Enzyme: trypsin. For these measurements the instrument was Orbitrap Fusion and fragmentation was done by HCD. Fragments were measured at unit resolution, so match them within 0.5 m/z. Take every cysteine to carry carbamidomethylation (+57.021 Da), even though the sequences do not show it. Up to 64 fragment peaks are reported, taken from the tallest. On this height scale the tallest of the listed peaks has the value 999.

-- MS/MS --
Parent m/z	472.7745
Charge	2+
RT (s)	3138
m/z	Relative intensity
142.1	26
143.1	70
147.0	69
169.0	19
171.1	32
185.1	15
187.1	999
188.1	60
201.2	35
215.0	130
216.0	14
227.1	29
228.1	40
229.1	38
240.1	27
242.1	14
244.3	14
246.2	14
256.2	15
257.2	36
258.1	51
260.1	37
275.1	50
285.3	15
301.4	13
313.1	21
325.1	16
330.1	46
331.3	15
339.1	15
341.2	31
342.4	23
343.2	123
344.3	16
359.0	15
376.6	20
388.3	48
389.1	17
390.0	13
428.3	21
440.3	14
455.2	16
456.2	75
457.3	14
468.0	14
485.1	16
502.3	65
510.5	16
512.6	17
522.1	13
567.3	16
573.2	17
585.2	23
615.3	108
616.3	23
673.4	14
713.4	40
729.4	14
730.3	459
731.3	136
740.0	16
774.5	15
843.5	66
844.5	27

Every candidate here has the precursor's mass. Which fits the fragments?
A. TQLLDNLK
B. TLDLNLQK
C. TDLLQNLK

B fits best.

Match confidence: 0.99
Assigned peaks: a2 (187.1), y6 (730.3), y6 iso1 (731.3), b2 (215.0), y5 (615.3), y1 (147.0), y7 (843.5), y4 (502.3), y2-NH3 (258.1), y2 (275.1), y3 (388.3), b3 (330.1), y7 iso1 (844.5), y5 iso1 (616.3), y3 iso1 (389.1)